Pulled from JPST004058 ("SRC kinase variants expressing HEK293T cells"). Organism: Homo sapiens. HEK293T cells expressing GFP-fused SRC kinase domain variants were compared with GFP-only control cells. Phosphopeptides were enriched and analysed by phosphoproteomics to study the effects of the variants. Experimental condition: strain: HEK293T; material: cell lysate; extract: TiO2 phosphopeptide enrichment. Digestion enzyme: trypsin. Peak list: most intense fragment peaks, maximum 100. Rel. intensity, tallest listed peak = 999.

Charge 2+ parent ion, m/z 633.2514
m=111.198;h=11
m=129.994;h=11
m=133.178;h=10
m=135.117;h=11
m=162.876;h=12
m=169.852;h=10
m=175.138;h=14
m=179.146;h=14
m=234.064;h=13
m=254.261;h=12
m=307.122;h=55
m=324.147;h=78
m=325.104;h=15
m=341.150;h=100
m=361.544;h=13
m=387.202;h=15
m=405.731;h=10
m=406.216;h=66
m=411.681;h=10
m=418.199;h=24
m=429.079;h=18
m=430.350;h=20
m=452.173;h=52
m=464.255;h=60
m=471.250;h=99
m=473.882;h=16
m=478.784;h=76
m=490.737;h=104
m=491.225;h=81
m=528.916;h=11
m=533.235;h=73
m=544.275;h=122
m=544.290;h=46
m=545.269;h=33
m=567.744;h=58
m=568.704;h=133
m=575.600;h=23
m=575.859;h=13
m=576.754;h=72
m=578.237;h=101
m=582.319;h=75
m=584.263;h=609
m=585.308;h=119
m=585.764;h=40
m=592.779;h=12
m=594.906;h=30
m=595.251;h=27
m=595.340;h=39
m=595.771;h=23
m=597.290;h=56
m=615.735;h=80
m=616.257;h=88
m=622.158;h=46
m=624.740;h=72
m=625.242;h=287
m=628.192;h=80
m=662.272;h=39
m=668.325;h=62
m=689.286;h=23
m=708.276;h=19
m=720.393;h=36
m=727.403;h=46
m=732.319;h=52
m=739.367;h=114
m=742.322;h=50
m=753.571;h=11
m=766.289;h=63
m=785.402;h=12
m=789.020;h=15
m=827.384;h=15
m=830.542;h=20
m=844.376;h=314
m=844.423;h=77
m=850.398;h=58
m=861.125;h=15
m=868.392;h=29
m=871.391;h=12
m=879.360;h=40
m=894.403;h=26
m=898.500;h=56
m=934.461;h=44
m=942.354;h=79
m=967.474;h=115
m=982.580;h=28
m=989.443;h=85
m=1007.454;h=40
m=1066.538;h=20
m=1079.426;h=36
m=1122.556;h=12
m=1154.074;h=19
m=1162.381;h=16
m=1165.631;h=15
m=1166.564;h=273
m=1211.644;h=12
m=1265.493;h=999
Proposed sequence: WHLS[+79.9663]EDENR
Posterior probability: 0.99
Chemical formula: C50H73N16O21P
Calculated monoisotopic mass: 1264.4874 Da
Precursor mass error: +0.7 ppm
Intensity explained: 38%
Backbone bonds with an ion: 5 of 8
Species: Homo sapiens
Peaks accounted for:
324.147	b2
418.199	y3
491.225	y8-H3PO4^2+
533.235	y4
584.263	precursor-H3PO4^2+
624.740	precursor-NH3^2+
662.272	y5
844.376	y7-H3PO4
879.360	b7-H3PO4
942.354	y7
1079.426	y8
1265.493	precursor